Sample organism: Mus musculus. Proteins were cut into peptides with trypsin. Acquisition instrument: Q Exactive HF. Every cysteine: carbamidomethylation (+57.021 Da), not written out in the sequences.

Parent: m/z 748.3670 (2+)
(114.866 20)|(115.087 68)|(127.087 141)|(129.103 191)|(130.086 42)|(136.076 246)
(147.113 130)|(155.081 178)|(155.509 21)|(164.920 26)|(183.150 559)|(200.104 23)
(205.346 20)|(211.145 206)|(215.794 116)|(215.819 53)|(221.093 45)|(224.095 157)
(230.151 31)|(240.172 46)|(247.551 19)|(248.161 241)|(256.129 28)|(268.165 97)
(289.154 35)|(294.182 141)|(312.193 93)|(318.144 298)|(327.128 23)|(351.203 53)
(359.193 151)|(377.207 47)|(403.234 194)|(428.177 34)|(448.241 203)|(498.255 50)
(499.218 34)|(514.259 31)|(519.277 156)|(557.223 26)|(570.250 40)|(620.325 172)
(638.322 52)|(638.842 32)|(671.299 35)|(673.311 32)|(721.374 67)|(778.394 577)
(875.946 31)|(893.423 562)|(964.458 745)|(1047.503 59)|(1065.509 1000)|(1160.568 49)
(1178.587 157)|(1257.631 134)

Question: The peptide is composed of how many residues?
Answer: A total of 15 residues.

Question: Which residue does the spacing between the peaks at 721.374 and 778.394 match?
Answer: Delta = 57.020; match: glycine (G) (residue mass 57.021).

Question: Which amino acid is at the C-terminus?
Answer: It is lysine (K).

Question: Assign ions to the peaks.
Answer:
147.113 → y1 +K
248.161 → y2 +T
377.207 → y3 +E
448.241 → y4 +A
519.277 → y5 +A
620.325 → y6 +T
721.374 → y7 +T
778.394 → y8 +G
893.423 → y9 +D
964.458 → y10 +A
1065.509 → y11 +T
1178.587 → y12 +L
638.322 → y13++ +P
221.093 → b2 +YG
318.144 → b3 +P
129.103 → y1-H2O
130.086 → y1-NH3
230.151 → y2-H2O
359.193 → y3-H2O
1047.503 → y11-H2O
1160.568 → y12-H2O
1257.631 → y13-H2O
127.087 → GP-CO internal
155.081 → GP internal
183.150 → PL-CO internal
211.145 → PL internal
268.165 → GPL internal
294.182 → PLT-H2O internal
312.193 → PLT internal
498.255 → PLTAD internal
136.076 → Y immonium

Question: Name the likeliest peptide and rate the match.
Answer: YGPLTADGTTAAETK
P(correct): 99%

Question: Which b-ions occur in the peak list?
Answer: b2 and b3.

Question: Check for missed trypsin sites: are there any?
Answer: No.

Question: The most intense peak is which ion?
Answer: m/z 1065.509 is identified as y11, representing the last 11 residues (TADGTTAAETK), charge 1+.

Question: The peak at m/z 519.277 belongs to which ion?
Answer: At m/z 519.277 the ion is y5, which denotes the last 5 residues (AAETK), charge 1+.